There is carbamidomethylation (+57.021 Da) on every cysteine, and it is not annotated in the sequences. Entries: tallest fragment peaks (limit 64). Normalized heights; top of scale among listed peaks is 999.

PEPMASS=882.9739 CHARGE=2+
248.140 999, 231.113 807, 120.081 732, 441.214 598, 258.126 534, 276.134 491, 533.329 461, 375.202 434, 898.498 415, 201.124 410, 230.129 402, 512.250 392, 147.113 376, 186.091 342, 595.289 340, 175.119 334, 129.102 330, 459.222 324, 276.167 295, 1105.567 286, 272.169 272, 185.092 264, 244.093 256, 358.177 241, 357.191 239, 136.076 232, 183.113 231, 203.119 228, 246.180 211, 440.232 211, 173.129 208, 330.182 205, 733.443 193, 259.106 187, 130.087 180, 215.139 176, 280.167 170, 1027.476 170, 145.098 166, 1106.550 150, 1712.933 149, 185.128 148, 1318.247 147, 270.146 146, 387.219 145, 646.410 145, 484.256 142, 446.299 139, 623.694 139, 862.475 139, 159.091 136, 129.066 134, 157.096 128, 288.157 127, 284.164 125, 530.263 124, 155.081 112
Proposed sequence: QFVTAIENESISSLVK
Confidence in the match: 0.99
Modified residues: none
Precursor error: +1.5 ppm
Intensity explained: 52%
Bond coverage: 10 of 15
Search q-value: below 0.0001
Measured neutral mass: 1763.933 Da
Matched peaks:
147.113 y1 +K
246.180 y2 +V
446.299 y4 +SL
533.329 y5 +S
646.410 y6 +I
733.443 y7 +S
862.475 y8 +E
1105.567 y10 +EN
276.134 b2 +QF
375.202 b3 +V
129.102 y1-H2O
130.087 y1-NH3
258.126 b2-H2O
259.106 b2-NH3
357.191 b3-H2O
358.177 b3-NH3
459.222 b4-NH3
530.263 b5-NH3
248.140 a2
173.129 int. VT-CO
183.113 int. VT-H2O
185.128 int. AI
201.124 int. VT
244.093 int. EN
270.146 int. SIS-H2O
288.157 int. SIS
120.081 imm. F

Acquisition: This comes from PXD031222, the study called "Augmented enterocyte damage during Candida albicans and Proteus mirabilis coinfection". Species in the dataset: Candida albicans and Proteus mirabilis HI4320. Experimental condition: strain: HI4320; medium: KBM cell culture medium; treatment: none (unconditioned medium); time: 5 h. Proteolytic enzyme: trypsin. Spectrometer: Q Exactive HF.